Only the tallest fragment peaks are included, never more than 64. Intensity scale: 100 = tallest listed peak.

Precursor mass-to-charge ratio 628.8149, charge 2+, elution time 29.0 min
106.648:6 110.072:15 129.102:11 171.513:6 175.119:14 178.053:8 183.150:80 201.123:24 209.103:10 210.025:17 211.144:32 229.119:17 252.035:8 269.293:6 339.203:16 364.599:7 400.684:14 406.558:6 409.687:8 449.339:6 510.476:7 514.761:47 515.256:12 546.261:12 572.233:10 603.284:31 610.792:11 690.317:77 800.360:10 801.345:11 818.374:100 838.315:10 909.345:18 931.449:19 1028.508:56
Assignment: VEPIQSGGGQER
Probability correct: 0.99
Mods: none; Chemical formula: C51H85N17O20; Error: -0.3 ppm; Cleavages seen: 7 of 11; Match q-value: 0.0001; Precursor neutral mass: 1255.615 Da; Order taken from the database: V1-E2, G8-E11
Peak annotations: {"y1+": 175.119, "internal PI-CO": 183.150, "a2+": 201.123, "internal PI": 211.144, "b2+": 229.119, "internal PIQ": 339.203, "y8-H2O++": 400.684, "y8++": 409.687, "y10++": 514.761, "y5+": 546.261, "y6+": 603.284, "y7+": 690.317, "y8-H2O+": 800.360, "y8-NH3+": 801.345, "y8+": 818.374, "y9+": 931.449, "y10+": 1028.508}

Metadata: Protein digestion was performed with trypsin. Peptides were fragmented with HCD and the spectra were recorded on Q Exactive.